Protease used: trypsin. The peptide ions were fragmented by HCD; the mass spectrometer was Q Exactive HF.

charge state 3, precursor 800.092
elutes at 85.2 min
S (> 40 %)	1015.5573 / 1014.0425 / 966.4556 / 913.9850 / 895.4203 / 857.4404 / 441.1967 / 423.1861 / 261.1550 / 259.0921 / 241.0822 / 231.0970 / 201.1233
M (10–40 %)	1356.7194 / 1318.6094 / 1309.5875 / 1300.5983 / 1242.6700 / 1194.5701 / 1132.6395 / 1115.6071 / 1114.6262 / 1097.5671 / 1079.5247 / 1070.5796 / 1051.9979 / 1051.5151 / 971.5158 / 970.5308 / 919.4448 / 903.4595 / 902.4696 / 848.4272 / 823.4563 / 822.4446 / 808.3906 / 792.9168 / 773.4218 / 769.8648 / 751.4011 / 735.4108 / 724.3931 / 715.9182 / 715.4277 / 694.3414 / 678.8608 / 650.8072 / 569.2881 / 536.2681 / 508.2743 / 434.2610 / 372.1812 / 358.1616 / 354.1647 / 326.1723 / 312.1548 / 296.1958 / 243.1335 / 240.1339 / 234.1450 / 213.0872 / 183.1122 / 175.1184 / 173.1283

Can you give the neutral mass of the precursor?
2397.254 Da, i.e. (m/z − 1.00728) × 3.

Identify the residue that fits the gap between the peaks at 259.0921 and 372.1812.
The peaks are 113.0891 apart, matching leucine or isoleucine (L/I) with residue mass 113.0841.

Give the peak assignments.
y2 = 261.1550; y6 = 773.4218; y7 = 902.4696; y8 = 1015.5573; y8²⁺ = 508.2743; y9 = 1114.6262; y10 = 1242.6700; y11 = 1356.7194; y11²⁺ = 678.8608; y12²⁺ = 735.4108; y13²⁺ = 792.9168; y14²⁺ = 857.4404; y15²⁺ = 913.9850; y16²⁺ = 970.5308; y17²⁺ = 1014.0425; y18²⁺ = 1070.5796; b2 = 259.0921; b3 = 372.1812; y14-H2O²⁺ = 848.4272; b2-H2O = 241.0822; b3-H2O = 354.1647; b4-H2O = 441.1967; a2 = 231.0970; IS-CO internal = 173.1283; IS-H2O internal = 183.1122; IS internal = 201.1233; EI internal = 243.1335; LED internal = 358.1616

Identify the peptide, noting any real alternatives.
EEISLLEDLNQVIENRLENK
Assignment confidence: fairly high

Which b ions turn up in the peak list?
b2 and b3.

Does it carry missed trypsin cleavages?
The enzyme failed to cut after R16, giving a count of 1.

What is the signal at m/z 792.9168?
Assignment for m/z 792.9168: y13²⁺, i.e. the last 13 residues (DLNQVIENRLENK), charge 2+.

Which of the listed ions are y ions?
y2, y6, y7, y8, y9, y10, y11, y12, y13, y14, y15, y16, y17 and y18.